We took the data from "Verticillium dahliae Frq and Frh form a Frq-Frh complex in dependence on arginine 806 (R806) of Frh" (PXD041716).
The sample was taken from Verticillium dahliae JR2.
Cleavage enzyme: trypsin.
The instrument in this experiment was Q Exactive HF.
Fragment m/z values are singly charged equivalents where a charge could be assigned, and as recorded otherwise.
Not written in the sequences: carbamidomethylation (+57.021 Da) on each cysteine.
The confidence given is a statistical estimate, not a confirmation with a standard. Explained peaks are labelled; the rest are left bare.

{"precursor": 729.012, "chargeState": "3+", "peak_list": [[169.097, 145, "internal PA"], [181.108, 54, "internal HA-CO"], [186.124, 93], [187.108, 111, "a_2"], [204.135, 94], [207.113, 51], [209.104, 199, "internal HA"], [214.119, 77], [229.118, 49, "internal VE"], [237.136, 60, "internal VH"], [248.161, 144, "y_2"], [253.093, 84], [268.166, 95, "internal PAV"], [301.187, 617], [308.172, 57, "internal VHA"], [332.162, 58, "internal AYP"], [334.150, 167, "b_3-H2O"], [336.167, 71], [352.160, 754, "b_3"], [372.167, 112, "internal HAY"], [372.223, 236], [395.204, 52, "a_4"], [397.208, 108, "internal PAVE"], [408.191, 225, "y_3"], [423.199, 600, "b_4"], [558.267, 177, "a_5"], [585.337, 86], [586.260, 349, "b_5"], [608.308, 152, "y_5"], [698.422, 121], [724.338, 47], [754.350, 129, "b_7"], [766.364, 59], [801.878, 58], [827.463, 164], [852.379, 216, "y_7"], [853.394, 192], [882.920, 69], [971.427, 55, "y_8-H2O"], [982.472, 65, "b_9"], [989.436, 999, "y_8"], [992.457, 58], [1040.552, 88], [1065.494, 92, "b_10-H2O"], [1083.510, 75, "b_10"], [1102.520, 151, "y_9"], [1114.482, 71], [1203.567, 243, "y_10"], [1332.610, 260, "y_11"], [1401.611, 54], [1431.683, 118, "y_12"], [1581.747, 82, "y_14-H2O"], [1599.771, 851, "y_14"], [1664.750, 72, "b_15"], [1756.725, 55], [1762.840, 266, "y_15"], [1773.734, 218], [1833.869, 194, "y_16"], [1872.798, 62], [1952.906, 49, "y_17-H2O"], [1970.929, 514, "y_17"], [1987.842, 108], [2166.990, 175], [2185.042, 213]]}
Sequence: DVHAYPAVETIHEDSICTK, 99%
PTMs: only the fixed ones | Formula: C94H145N25O33S | Calculated mass: 2184.0157 Da | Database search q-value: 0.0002 | Measured neutral mass: 2184.014 Da | Residues the ladder does not order: D1-V2, P6-A7, E13-D14, T18-K19